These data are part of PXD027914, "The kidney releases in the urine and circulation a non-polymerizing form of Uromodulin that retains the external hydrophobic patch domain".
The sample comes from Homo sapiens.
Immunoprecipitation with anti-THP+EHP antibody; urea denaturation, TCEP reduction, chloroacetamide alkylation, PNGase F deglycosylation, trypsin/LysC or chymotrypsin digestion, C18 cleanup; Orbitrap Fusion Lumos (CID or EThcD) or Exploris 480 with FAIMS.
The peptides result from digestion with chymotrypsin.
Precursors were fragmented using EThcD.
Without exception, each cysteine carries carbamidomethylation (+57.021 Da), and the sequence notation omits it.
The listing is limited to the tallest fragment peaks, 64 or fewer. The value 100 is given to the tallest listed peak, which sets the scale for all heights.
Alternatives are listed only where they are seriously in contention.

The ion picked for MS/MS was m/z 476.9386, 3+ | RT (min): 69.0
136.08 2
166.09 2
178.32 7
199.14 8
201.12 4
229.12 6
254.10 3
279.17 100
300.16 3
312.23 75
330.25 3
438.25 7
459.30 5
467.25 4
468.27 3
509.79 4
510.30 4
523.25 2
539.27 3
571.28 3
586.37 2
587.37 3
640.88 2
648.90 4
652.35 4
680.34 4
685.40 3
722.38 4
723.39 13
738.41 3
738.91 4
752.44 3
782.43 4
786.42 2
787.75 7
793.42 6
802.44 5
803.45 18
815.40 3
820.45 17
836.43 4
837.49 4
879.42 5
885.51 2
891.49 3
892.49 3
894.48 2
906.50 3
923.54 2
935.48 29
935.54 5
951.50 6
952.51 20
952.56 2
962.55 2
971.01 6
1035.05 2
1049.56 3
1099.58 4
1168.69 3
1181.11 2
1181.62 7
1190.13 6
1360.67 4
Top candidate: QHKGLVDKFPLF
Estimated probability: 0.85
Other possibilities: none
Molecular formula: C69H105N17O16
Monoisotopic mass: 1427.7925 Da
Error: +1.0 ppm
Share of listed intensity explained: 23%
Cleavages seen: 4 of 11
Peak labels:
279.17  y2
468.27  c4
640.88  c11++
962.55  z8
166.09  y1
923.54  c8